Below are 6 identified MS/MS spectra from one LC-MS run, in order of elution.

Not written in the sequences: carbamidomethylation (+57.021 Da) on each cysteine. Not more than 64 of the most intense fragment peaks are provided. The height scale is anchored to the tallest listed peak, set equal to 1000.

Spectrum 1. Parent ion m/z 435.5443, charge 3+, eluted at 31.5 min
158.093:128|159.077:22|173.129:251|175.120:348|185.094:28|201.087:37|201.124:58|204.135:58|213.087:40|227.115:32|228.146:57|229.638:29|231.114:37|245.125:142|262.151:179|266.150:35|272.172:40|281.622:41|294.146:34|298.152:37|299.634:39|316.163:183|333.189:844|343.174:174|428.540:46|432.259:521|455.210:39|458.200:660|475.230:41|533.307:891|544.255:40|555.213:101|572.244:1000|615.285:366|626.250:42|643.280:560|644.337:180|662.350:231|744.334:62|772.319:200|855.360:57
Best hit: RADDNAETVASR, probability 0.99
Molecular formula: C50H85N19O22
Matched intensity: 92%
Cleavages seen: 10 of 11
Assignments:
158.093:128 "y1-NH3"|159.077:22 "AS internal"|173.129:251 "TV-CO internal"|175.120:348 "y1"|185.094:28 "?"|201.087:37 "AE internal"|201.124:58 "TV internal"|204.135:58 "?"|213.087:40 "?"|227.115:32 "?"|228.146:57 "b2"|229.638:29 "?"|231.114:37 "?"|245.125:142 "y2-NH3"|262.151:179 "y2"|266.150:35 "?"|272.172:40 "?"|281.622:41 "?"|294.146:34 "?"|298.152:37 "?"|299.634:39 "?"|316.163:183 "y3-NH3"|333.189:844 "y3"|343.174:174 "b3"|428.540:46 "?"|432.259:521 "y4"|455.210:39 "?"|458.200:660 "b4"|475.230:41 "?"|533.307:891 "y5"|544.255:40 "?"|555.213:101 "b5-NH3"|572.244:1000 "b5"|615.285:366 "a6"|626.250:42 "b6-NH3"|643.280:560 "b6"|644.337:180 "y6-H2O"|662.350:231 "y6"|744.334:62 "a7"|772.319:200 "b7"|855.360:57 "b8-H2O"

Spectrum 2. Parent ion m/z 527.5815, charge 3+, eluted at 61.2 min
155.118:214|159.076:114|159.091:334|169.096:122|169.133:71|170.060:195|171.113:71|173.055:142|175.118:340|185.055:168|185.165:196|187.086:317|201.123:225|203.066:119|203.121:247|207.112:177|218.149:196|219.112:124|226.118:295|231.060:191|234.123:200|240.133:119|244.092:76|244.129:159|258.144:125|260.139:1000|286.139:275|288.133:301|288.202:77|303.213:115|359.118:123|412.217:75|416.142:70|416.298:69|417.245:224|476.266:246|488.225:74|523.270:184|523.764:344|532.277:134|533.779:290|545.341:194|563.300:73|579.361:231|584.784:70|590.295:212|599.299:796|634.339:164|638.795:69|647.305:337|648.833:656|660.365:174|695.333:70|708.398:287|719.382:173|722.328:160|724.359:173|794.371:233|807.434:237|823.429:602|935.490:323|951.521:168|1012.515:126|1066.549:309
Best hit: TWDDQGAFDKQAAK, probability 0.99
Molecular formula: C69H101N19O24
Matched intensity: 32%
Cleavages seen: 8 of 13
Assignments:
155.118:214 "?"|159.076:114 "?"|159.091:334 "Imm-W"|169.096:122 "?"|169.133:71 "?"|170.060:195 "?"|171.113:71 "?"|173.055:142 "?"|175.118:340 "?"|185.055:168 "?"|185.165:196 "?"|187.086:317 "?"|201.123:225 "y2-NH3"|203.066:119 "?"|203.121:247 "?"|207.112:177 "?"|218.149:196 "y2"|219.112:124 "?"|226.118:295 "?"|231.060:191 "?"|234.123:200 "?"|240.133:119 "?"|244.092:76 "?"|244.129:159 "?"|258.144:125 "?"|260.139:1000 "a2"|286.139:275 "?"|288.133:301 "b2"|288.202:77 "?"|303.213:115 "?"|359.118:123 "DDQ internal"|412.217:75 "?"|416.142:70 "DDQG internal"|416.298:69 "?"|417.245:224 "y4"|476.266:246 "?"|488.225:74 "?"|523.270:184 "y10-H2O 2+"|523.764:344 "y10-NH3 2+"|532.277:134 "y10 2+"|533.779:290 "?"|545.341:194 "y5"|563.300:73 "?"|579.361:231 "?"|584.784:70 "?"|590.295:212 "?"|599.299:796 "?"|634.339:164 "?"|638.795:69 "y12-NH3 2+"|647.305:337 "y12 2+"|648.833:656 "?"|660.365:174 "y6"|695.333:70 "?"|708.398:287 "?"|719.382:173 "?"|722.328:160 "?"|724.359:173 "?"|794.371:233 "?"|807.434:237 "y7"|823.429:602 "?"|935.490:323 "y9"|951.521:168 "?"|1012.515:126 "?"|1066.549:309 "?"

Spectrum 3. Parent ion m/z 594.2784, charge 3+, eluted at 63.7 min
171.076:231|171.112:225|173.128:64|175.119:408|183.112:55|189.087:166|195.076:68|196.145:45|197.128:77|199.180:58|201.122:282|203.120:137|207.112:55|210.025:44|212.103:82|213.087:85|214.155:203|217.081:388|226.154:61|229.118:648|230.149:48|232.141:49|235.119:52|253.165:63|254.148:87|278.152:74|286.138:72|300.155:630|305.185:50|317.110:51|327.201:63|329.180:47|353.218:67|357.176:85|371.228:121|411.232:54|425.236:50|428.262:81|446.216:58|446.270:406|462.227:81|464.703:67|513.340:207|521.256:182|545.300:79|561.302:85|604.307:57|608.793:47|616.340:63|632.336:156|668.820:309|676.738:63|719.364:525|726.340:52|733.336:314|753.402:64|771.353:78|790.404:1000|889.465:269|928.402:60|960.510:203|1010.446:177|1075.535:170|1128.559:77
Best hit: TDLDPTKYNPDSETGK, probability 0.90
Molecular formula: C75H117N19O31
Matched intensity: 16%
Cleavages seen: 7 of 15
Assignments:
171.076:231 "?"|171.112:225 "?"|173.128:64 "?"|175.119:408 "?"|183.112:55 "?"|189.087:166 "a2"|195.076:68 "?"|196.145:45 "?"|197.128:77 "?"|199.180:58 "?"|201.122:282 "?"|203.120:137 "?"|207.112:55 "?"|210.025:44 "?"|212.103:82 "?"|213.087:85 "?"|214.155:203 "?"|217.081:388 "b2"|226.154:61 "?"|229.118:648 "?"|230.149:48 "?"|232.141:49 "?"|235.119:52 "?"|253.165:63 "?"|254.148:87 "?"|278.152:74 "?"|286.138:72 "?"|300.155:630 "?"|305.185:50 "y3"|317.110:51 "?"|327.201:63 "?"|329.180:47 "?"|353.218:67 "?"|357.176:85 "?"|371.228:121 "?"|411.232:54 "?"|425.236:50 "?"|428.262:81 "?"|446.216:58 "?"|446.270:406 "?"|462.227:81 "?"|464.703:67 "?"|513.340:207 "?"|521.256:182 "y5"|545.300:79 "?"|561.302:85 "?"|604.307:57 "?"|608.793:47 "?"|616.340:63 "?"|632.336:156 "?"|668.820:309 "y12 2+"|676.738:63 "?"|719.364:525 "?"|726.340:52 "y13 2+"|733.336:314 "y7"|753.402:64 "?"|771.353:78 "?"|790.404:1000 "?"|889.465:269 "?"|928.402:60 "?"|960.510:203 "?"|1010.446:177 "y9"|1075.535:170 "?"|1128.559:77 "?"
Apparently also in the isolation window: IDAVASAVASER, charge 2, m/z 594.81; its peaks: 175.119 y1; 229.118 b2; 300.155 b3; 462.227 y4; 561.302 y5; 632.336 y6; 719.364 y7; 790.404 y8; 960.510 y10; 1075.535 y11

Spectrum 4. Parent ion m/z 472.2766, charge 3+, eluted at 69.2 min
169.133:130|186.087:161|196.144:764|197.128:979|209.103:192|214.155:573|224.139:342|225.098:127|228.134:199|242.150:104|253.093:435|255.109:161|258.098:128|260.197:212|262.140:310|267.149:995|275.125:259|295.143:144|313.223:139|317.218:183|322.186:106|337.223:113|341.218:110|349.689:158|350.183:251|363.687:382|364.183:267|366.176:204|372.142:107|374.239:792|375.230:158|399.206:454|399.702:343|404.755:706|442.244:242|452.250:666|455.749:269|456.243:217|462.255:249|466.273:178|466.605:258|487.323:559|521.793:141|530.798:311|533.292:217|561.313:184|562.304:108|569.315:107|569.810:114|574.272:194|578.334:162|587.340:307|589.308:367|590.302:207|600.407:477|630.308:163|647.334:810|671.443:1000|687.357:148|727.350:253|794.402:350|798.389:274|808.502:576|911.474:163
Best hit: QIIDHHALIGGLK, probability 0.99
Molecular formula: C64H107N19O17
Matched intensity: 62%
Cleavages seen: 9 of 12
Assignments:
169.133:130 "?"|186.087:161 "?"|196.144:764 "?"|197.128:979 "?"|209.103:192 "HA internal"|214.155:573 "a2"|224.139:342 "b2-H2O"|225.098:127 "DH-CO internal"|228.134:199 "IGG internal"|242.150:104 "b2"|253.093:435 "DH internal"|255.109:161 "?"|258.098:128 "?"|260.197:212 "y2"|262.140:310 "?"|267.149:995 "?"|275.125:259 "HH internal"|295.143:144 "?"|313.223:139 "?"|317.218:183 "y3"|322.186:106 "HAL internal"|337.223:113 "b3-H2O"|341.218:110 "LIGG internal"|349.689:158 "?"|350.183:251 "?"|363.687:382 "b6-H2O 2+"|364.183:267 "b6-NH3 2+"|366.176:204 "IDH internal"|372.142:107 "?"|374.239:792 "y4"|375.230:158 "?"|399.206:454 "b7-H2O 2+"|399.702:343 "b7-NH3 2+"|404.755:706 "y8 2+"|442.244:242 "?"|452.250:666 "b4-H2O"|455.749:269 "b8-H2O 2+"|456.243:217 "b8-NH3 2+"|462.255:249 "?"|466.273:178 "precursor-H2O 3+"|466.605:258 "precursor-NH3 3+"|487.323:559 "y5"|521.793:141 "y10-H2O 2+"|530.798:311 "y10 2+"|533.292:217 "?"|561.313:184 "?"|562.304:108 "?"|569.315:107 "b11-H2O 2+"|569.810:114 "?"|574.272:194 "?"|578.334:162 "y11-H2O 2+"|587.340:307 "y11 2+"|589.308:367 "b5-H2O"|590.302:207 "?"|600.407:477 "y6"|630.308:163 "?"|647.334:810 "?"|671.443:1000 "y7"|687.357:148 "?"|727.350:253 "b6-NH3"|794.402:350 "?"|798.389:274 "b7-NH3"|808.502:576 "y8"|911.474:163 "b8-NH3"

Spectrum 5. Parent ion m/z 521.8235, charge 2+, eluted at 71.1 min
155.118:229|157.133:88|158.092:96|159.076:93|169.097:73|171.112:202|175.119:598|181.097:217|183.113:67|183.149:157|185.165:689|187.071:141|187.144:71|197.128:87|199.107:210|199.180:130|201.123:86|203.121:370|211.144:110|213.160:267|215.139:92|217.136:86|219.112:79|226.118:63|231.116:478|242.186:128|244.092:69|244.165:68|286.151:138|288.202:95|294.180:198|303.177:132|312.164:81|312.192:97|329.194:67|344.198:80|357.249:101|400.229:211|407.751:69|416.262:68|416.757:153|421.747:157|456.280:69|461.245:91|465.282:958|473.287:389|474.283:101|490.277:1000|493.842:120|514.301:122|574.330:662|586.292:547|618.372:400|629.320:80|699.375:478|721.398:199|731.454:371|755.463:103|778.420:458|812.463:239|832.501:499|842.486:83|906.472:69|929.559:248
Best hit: IPTLKPAFR, probability 0.99
Molecular formula: C50H83N13O11
Matched intensity: 36%
Cleavages seen: 6 of 8
Assignments:
155.118:229 "?"|157.133:88 "?"|158.092:96 "y1-NH3"|159.076:93 "?"|169.097:73 "?"|171.112:202 "?"|175.119:598 "y1"|181.097:217 "?"|183.113:67 "?"|183.149:157 "a2"|185.165:689 "?"|187.071:141 "?"|187.144:71 "?"|197.128:87 "?"|199.107:210 "?"|199.180:130 "?"|201.123:86 "?"|203.121:370 "?"|211.144:110 "b2"|213.160:267 "?"|215.139:92 "?"|217.136:86 "?"|219.112:79 "?"|226.118:63 "?"|231.116:478 "?"|242.186:128 "?"|244.092:69 "?"|244.165:68 "?"|286.151:138 "?"|288.202:95 "?"|294.180:198 "b3-H2O"|303.177:132 "?"|312.164:81 "?"|312.192:97 "b3"|329.194:67 "?"|344.198:80 "?"|357.249:101 "?"|400.229:211 "?"|407.751:69 "y7-H2O 2+"|416.262:68 "?"|416.757:153 "y7 2+"|421.747:157 "?"|456.280:69 "y8-H2O 2+"|461.245:91 "?"|465.282:958 "y8 2+"|473.287:389 "?"|474.283:101 "?"|490.277:1000 "y4"|493.842:120 "?"|514.301:122 "?"|574.330:662 "?"|586.292:547 "?"|618.372:400 "y5"|629.320:80 "?"|699.375:478 "?"|721.398:199 "?"|731.454:371 "y6"|755.463:103 "?"|778.420:458 "?"|812.463:239 "?"|832.501:499 "y7"|842.486:83 "?"|906.472:69 "?"|929.559:248 "y8"
Apparently also in the isolation window: LVADGSNQGFTGLQR, charge 3, m/z 521.60; its peaks: 213.160 b2; 303.177 y2; 416.262 y3; 473.287 y4; 574.330 y5; 721.398 y6; 778.420 y7

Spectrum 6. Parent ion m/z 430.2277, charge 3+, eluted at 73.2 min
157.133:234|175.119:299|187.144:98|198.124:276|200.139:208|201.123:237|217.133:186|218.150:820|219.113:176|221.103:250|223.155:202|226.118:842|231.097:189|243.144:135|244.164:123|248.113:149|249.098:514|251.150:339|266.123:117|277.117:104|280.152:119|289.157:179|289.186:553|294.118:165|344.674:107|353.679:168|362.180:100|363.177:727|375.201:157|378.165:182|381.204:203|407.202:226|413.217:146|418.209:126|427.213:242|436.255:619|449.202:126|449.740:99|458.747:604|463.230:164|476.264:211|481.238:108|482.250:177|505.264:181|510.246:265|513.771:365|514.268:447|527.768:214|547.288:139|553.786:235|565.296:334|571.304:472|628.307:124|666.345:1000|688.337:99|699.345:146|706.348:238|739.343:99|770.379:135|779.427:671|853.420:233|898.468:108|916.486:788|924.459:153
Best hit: FPQHLTEFAAK, probability 0.99
Molecular formula: C61H89N15O16
Matched intensity: 73%
Cleavages seen: 8 of 10
Assignments:
157.133:234 "?"|175.119:299 "?"|187.144:98 "?"|198.124:276 "PQ-CO internal"|200.139:208 "y2-H2O"|201.123:237 "y2-NH3"|217.133:186 "a2"|218.150:820 "y2"|219.113:176 "FA internal"|221.103:250 "?"|223.155:202 "HL-CO internal"|226.118:842 "PQ internal"|231.097:189 "TE internal"|243.144:135 "?"|244.164:123 "?"|248.113:149 "?"|249.098:514 "?"|251.150:339 "HL internal"|266.123:117 "QH internal"|277.117:104 "EF internal"|280.152:119 "?"|289.157:179 "?"|289.186:553 "y3"|294.118:165 "?"|344.674:107 "?"|353.679:168 "?"|362.180:100 "?"|363.177:727 "PQH internal"|375.201:157 "?"|378.165:182 "TEF internal"|381.204:203 "y10 3+"|407.202:226 "?"|413.217:146 "?"|418.209:126 "b7-H2O 2+"|427.213:242 "b7 2+"|436.255:619 "y4"|449.202:126 "TEFA internal"|449.740:99 "y8-H2O 2+"|458.747:604 "y8 2+"|463.230:164 "?"|476.264:211 "PQHL internal"|481.238:108 "HLTE internal"|482.250:177 "a4"|505.264:181 "?"|510.246:265 "b4"|513.771:365 "y9-H2O 2+"|514.268:447 "y9-NH3 2+"|527.768:214 "?"|547.288:139 "y5-H2O"|553.786:235 "?"|565.296:334 "y5"|571.304:472 "y10 2+"|628.307:124 "?"|666.345:1000 "y6"|688.337:99 "?"|699.345:146 "?"|706.348:238 "PQHLTE internal"|739.343:99 "?"|770.379:135 "?"|779.427:671 "y7"|853.420:233 "b7"|898.468:108 "y8-H2O"|916.486:788 "y8"|924.459:153 "?"

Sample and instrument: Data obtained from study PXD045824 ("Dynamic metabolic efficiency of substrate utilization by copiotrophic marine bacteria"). Organisms in this study: Alteromonas macleodii and Ruegeria pomeroyi DSS-3. Proteins were cut into peptides with trypsin. Which instrument? Orbitrap Fusion.